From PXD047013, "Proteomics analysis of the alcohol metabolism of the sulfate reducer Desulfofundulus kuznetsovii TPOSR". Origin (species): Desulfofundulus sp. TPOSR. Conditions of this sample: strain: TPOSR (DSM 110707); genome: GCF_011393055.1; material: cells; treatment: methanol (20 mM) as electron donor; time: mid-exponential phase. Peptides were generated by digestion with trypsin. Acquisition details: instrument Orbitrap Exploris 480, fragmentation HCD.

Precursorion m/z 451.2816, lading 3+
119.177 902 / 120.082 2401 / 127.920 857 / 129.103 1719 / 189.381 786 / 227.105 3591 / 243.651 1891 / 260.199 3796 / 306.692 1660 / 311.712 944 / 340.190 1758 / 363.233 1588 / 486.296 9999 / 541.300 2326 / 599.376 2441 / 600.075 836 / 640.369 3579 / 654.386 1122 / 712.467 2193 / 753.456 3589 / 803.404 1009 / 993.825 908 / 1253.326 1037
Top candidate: SPDKIVLLPEIK
Match probability: 90%
Modifications: none | Elemental formula: C63H110N14O18 | Intensity explained: 72% | Backbone bonds with an ion: 5 of 11 | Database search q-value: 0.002 | Source protein: Quinolinate synthase (nadA, A0A1M6DZT5) | Termini: one end was not made by the enzyme | Stretches of unproven order: S1-I5, P9-E10, I11-K12
Peak annotations: [(260.199, "y2"), (486.296, "y4"), (243.651, "y4++"), (599.376, "y5"), (712.467, "y6"), (541.300, "b5"), (640.369, "b6"), (753.456, "b7"), (129.103, "y1-H2O"), (227.105, "PE internal"), (340.190, "LPE internal")]